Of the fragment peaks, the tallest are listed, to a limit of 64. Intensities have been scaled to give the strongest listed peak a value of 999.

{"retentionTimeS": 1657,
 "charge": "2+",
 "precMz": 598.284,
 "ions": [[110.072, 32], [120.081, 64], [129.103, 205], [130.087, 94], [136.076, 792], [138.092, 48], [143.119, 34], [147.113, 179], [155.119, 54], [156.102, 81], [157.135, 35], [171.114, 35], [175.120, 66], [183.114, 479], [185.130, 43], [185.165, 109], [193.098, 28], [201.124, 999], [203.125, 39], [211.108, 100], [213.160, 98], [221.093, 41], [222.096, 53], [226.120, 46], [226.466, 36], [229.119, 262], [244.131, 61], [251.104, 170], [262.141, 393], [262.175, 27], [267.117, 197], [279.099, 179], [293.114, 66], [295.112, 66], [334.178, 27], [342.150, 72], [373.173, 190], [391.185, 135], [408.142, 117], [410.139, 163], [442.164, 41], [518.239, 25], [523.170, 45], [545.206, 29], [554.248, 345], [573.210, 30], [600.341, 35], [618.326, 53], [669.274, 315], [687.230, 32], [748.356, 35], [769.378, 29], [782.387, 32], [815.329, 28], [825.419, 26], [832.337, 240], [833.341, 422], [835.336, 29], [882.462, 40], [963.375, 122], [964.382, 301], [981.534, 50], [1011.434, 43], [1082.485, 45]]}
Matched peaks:
* 175.12 = y1
* 618.33 = y6
* 1011.43 = y9
* 1082.49 = y10
* 185.13 = b2
* 157.14 = a2
* 136.08 = Y immonium
Likeliest peptide: LADN(+0.98)YGSGELR, 30%
Measured neutral mass: 1194.553 Da

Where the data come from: Digestion protease: trypsin. Method used for fragmentation: HCD.